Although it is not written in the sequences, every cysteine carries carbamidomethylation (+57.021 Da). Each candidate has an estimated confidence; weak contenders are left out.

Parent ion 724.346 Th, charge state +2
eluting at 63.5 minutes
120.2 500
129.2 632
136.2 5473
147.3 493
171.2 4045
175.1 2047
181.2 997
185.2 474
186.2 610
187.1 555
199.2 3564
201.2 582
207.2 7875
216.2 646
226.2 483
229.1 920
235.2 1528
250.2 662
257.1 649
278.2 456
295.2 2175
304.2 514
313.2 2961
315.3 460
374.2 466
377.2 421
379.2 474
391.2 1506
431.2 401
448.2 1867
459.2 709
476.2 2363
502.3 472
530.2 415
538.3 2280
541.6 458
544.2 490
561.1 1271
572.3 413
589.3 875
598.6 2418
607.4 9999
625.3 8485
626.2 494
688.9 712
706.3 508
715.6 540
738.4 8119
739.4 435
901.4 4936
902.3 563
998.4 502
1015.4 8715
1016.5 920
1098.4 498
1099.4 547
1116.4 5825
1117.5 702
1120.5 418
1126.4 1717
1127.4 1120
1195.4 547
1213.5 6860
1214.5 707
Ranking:
1. AYPTNYLSFSER, secure
Mods: none
Share of listed intensity explained: 69%
From protein: Putative major capsid protein (SPN3US_0075, G5DEG8)
Protein's organism: Salmonella phage
Observed mass: 1446.677 Da
Specificity: one end was not made by the enzyme
Peaks accounted for: 120.2 [immonium F], 136.2 [immonium Y], 175.1 [y1], 207.2 [a2], 235.2 [b2], 374.2 [y3-NH3], 391.2 [y3], 530.2 [b5-NH3], 538.3 [y4], 607.4 [y10++], 625.3 [y5], 626.2 [y5 isotope], 688.9 [y11++], 738.4 [y6], 739.4 [y6 isotope], 901.4 [y7], 902.3 [y7 isotope], 998.4 [y8-NH3], 1015.4 [y8], 1016.5 [y8 isotope], 1098.4 [y9-H2O], 1116.4 [y9], 1117.5 [y9 isotope], 1126.4 [b10-H2O], 1127.4 [b10-H2O isotope], 1213.5 [y10], 1214.5 [y10 isotope]

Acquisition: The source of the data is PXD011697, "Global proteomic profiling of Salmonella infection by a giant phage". In terms of species, the sample is from Salmonella phage SPN3US. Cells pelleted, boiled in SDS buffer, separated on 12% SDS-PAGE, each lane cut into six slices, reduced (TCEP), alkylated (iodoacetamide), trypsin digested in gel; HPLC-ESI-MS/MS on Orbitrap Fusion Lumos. Sample details: material: cells; medium: M9CA medium with glucose. The peptides come from proteins digested with trypsin. Acquisition was done on Orbitrap Fusion Lumos. MS2 resolution: low (0.5 m/z tolerance).